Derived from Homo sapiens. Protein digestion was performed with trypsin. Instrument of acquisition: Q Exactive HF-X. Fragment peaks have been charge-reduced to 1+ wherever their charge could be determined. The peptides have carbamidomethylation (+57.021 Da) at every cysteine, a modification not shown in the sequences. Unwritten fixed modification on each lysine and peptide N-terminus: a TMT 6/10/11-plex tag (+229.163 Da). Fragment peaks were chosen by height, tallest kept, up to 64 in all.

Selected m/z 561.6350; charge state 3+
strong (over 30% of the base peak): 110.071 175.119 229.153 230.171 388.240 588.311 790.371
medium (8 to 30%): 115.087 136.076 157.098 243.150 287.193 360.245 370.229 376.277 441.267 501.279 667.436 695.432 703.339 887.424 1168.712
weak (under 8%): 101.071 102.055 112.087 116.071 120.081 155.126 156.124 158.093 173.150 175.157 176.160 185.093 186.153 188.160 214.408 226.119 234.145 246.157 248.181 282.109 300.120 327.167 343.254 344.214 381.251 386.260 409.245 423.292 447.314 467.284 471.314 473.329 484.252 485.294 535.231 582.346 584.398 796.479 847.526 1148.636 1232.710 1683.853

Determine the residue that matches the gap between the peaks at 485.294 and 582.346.
Observed 97.052, residue mass 97.053, matched to proline (P).

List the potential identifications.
{"GTPPLTPSDSPQTR": 0.99}

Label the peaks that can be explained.
388.24 b2 | 230.17 whole tag | 588.31 y5 | 175.12 y1 | 790.37 y7 | 695.43 b5 | 887.42 y8 | 667.44 a5 | 501.28 y4 | 360.25 a2 | 703.34 y6 | 157.10 int PS-CO | 287.19 b1 | 370.23 b2-H2O | 484.25 y4-NH3 | 226.12 int PQ | 485.29 b3 | 185.09 int PS | 158.09 y1-NH3 | 467.28 b3-H2O | 112.09 R-NH3 immonium | 582.35 b4 | 101.07 Q immonium | 796.48 b6 | 300.12 int PSD | 327.17 int PQT | 282.11 int PSD-H2O | 409.25 int TPPL

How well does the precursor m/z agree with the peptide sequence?
The error is -0.4 ppm, given a calculated m/z of 561.6352.

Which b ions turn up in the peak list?
b1, b2, b3, b4, b5 and b6.

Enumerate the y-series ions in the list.
y1, y4, y5, y6, y7 and y8.